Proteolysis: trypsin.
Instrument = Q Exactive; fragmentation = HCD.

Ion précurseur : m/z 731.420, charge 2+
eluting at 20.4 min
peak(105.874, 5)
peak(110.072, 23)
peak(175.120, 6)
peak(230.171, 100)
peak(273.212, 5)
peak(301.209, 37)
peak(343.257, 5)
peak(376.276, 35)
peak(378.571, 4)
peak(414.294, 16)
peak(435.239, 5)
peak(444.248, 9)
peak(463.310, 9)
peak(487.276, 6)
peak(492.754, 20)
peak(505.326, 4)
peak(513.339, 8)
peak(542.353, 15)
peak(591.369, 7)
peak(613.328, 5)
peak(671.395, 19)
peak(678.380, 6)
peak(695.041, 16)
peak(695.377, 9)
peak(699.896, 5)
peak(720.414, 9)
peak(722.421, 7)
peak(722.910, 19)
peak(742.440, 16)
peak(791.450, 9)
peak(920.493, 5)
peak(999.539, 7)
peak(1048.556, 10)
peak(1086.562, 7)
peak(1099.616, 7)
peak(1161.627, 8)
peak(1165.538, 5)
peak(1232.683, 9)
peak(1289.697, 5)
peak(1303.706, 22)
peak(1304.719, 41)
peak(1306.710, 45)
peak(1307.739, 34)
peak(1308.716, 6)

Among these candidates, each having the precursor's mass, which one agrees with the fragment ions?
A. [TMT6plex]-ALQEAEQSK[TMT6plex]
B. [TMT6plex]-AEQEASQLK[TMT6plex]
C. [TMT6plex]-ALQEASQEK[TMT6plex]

Option: A; peptide: [TMT6plex]-ALQEAEQSK[TMT6plex]. In terms of matched b and y ions, the counts are 15 for A, 4 for B and 13 for C.

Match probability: 99%
Explained peaks: 376.276 (y1), 463.310 (y2), 591.369 (y3), 720.414 (y4), 791.450 (y5), 920.493 (y6), 1048.556 (y7), 1161.627 (y8), 301.209 (b1), 414.294 (b2), 542.353 (b3), 671.395 (b4), 742.440 (b5), 999.539 (b7), 1086.562 (b8), 273.212 (a1), 722.421 (precursor-H2O^2), 722.910 (precursor-NH3^2), 230.171 (tag ion)